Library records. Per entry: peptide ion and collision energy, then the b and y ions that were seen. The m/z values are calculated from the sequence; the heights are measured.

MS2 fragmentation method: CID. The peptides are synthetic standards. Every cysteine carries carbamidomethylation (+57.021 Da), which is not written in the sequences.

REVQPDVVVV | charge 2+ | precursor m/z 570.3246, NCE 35
217.155 5 y2
286.151 1 b2
316.223 2 y3
363.182 1 b6 2+
385.219 1 b3
412.717 1 b7 2+
415.292 1 y4
462.251 21 b8 2+
511.785 100 b9 2+
513.278 6 b4
610.331 1 b5
627.371 4 y6
725.358 1 b6
755.430 1 y7
824.426 5 b7
854.498 1 y8
923.495 17 b8
1022.563 1 b9

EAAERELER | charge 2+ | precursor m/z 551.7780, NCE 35
175.119 14 y1
201.087 3 b2
272.124 6 b3
279.138 1 b5 2+
304.162 4 y2
351.698 24 y5 2+
400.201 2 b7 2+
401.167 1 b4
416.220 4 y6 2+
417.246 12 y3
451.738 3 y7 2+
464.722 5 b8 2+
487.257 100 y8 2+
546.288 5 y4
557.268 1 b5
686.310 10 b6
702.389 2 y5
799.394 7 b7
831.432 1 y6
902.469 1 y7
928.437 27 b8
973.506 8 y8

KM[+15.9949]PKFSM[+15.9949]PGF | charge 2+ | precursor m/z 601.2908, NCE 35
223.108 3 y2
276.138 25 b2
320.160 97 y3
324.681 1 b5 2+
373.190 3 b3
415.199 1 y7 2+
441.714 2 b7 2+
463.726 2 y8 2+
467.196 4 y4
490.241 3 b8 2+
501.285 10 b4
518.751 30 b9 2+
537.243 40 y9 2+
554.228 2 y5
648.354 5 b5
701.296 6 y6
735.386 4 b6
829.391 3 y7
882.421 73 b7
926.444 100 y8
979.474 1 b8
1036.495 1 b9
1073.479 32 y9

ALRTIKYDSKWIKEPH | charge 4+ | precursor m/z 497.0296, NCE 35
156.077 6 y1
170.761 1 y4 3+
171.118 1 b3 2+
185.128 1 b2
208.455 1 y5 3+
221.642 1 b4 2+
228.490 1 b6 3+
253.130 21 y2
278.184 1 b5 2+
282.845 1 b7 3+
312.179 2 y5 2+
313.180 1 y7 3+
321.187 1 b8 3+
341.230 2 b3
342.191 3 y8 3+
342.232 3 b6 2+
350.198 1 b9 3+
380.533 1 y9 3+
382.172 3 y3
405.219 6 y6 2+
423.763 11 b7 2+
434.887 13 y10 3+
442.277 2 b4
454.922 7 b11 3+
469.266 5 y7 2+
481.277 20 b8 2+
492.617 1 b12 3+
510.267 7 y4
512.782 18 y8 2+
515.280 3 y12 3+
524.793 2 b9 2+
555.361 16 b5
570.296 12 y9 2+
578.330 100 b14 3+
588.840 23 b10 2+
600.997 4 y14 3+
610.681 16 b15 3+
623.351 9 y5
638.691 2 y15 3+
651.828 27 y10 2+
681.880 3 b11 2+
683.456 12 b6
715.875 4 y11 2+
738.422 5 b12 2+
772.417 2 y12 2+
802.470 2 b13 2+
809.430 5 y6
822.941 1 y13 2+
846.520 1 b7
866.991 1 b14 2+
900.991 1 y14 2+
937.525 1 y7
961.547 1 b8
1024.557 1 y8
1048.579 1 b9
1176.674 1 b10
1302.648 1 y10

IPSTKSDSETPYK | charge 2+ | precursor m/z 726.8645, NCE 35
211.144 1 b2
298.176 1 b3
310.176 3 y2
365.193 1 b7 2+
399.224 10 b4
407.229 15 y3
420.193 1 y7 2+
463.709 1 y8 2+
473.230 1 b9 2+
508.277 19 y4
527.319 8 b5
572.280 1 b11 2+
578.280 6 y10 2+
614.351 2 b6
621.796 21 y11 2+
637.319 2 y5
653.812 2 b12 2+
670.322 100 y12 2+
729.378 1 b7
816.410 1 b8
839.378 7 y7
926.410 28 y8
945.452 14 b9
1046.500 12 b10
1054.505 7 y9
1143.553 1 b11
1155.553 6 y10
1242.585 11 y11
1306.616 3 b12
1339.638 2 y12

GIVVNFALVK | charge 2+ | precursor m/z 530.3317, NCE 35
171.113 15 b2
246.181 10 y2
270.181 50 b3
289.189 1 y5 2+
346.211 1 y6 2+
359.265 14 y3
369.250 36 b4
395.745 4 y7 2+
430.302 13 y4
445.279 75 y8 2+
483.293 41 b5
501.821 9 y9 2+
577.371 93 y5
630.361 6 b6
691.414 100 y6
701.398 9 b7
790.482 79 y7
814.482 10 b8
889.551 55 y8
913.551 37 b9
1002.635 1 y9

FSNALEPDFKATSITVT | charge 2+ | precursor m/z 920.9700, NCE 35
320.182 3 y3
349.151 2 b3
420.188 6 b4
433.266 2 y4
484.277 1 y9 2+
520.298 2 y5
533.272 13 b5
575.282 1 b10 2+
590.316 1 y11 2+
621.345 1 y6
661.325 4 b12 2+
662.314 55 b6
692.383 1 y7
704.841 4 b13 2+
711.380 5 y13 2+
759.367 2 b7
761.383 21 b14 2+
803.920 19 y15 2+
811.907 23 b15 2+
820.477 7 y8
847.436 15 y16 2+
861.441 100 b16 2+
874.394 5 b8
967.546 6 y9
1021.463 5 b9
1082.573 2 y10
1149.557 6 b10
1179.626 93 y11
1220.595 6 b11
1308.668 21 y12
1321.642 11 b12
1408.674 5 b13
1421.752 7 y13
1492.789 1 y14
1521.758 27 b14
1606.832 1 y15
1622.806 3 b15
1693.864 1 y16
1721.875 1 b16